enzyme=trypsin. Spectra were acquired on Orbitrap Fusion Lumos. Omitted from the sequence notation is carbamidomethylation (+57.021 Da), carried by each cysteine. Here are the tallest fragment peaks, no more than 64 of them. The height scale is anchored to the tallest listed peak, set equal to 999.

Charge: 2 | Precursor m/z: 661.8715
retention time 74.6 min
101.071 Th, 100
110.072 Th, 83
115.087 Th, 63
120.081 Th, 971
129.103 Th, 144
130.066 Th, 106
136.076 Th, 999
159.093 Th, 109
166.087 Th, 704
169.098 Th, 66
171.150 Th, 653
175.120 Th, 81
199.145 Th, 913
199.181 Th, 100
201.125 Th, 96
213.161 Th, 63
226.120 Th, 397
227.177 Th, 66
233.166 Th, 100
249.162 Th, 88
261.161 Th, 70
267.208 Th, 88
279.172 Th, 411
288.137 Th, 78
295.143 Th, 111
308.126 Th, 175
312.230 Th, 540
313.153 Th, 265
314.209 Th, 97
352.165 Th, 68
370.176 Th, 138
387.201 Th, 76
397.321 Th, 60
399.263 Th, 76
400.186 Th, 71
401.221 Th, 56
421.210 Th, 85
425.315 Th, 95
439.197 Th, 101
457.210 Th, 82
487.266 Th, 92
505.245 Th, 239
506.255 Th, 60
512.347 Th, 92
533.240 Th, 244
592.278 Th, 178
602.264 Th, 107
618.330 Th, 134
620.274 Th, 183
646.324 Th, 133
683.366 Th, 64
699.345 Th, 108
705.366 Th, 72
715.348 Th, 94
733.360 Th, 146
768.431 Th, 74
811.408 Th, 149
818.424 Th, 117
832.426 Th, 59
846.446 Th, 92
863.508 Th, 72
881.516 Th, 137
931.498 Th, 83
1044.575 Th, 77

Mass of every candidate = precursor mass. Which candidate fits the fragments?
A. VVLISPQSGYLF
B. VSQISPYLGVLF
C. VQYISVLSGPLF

A = VVLISPQSGYLF.

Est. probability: 0.99
Fragment annotation: 166.087 -> y1+ +F, 279.172 -> y2+ +L, 811.408 -> y7+, 199.145 -> b2+ +VV, 312.230 -> b3+ +L, 425.315 -> b4+ +I, 512.347 -> b5+ +S, 881.516 -> b9+, 1044.575 -> b10+ +Y, 261.161 -> y2-H2O+, 863.508 -> b9-H2O+, 171.150 -> a2+, 397.321 -> a4+, 199.181 -> int. LI-CO, 201.125 -> int. IS, 213.161 -> int. VL, 226.120 -> int. PQ, 227.177 -> int. LI, 295.143 -> int. SPQ-H2O, 308.126 -> int. SGY, 313.153 -> int. SPQ, 314.209 -> int. LIS, 370.176 -> int. PQSG, 400.186 -> int. SPQS, 421.210 -> int. SGYL, 533.240 -> int. PQSGY, 646.324 -> int. PQSGYL, 101.071 -> imm Q, 120.081 -> imm F, 136.076 -> imm Y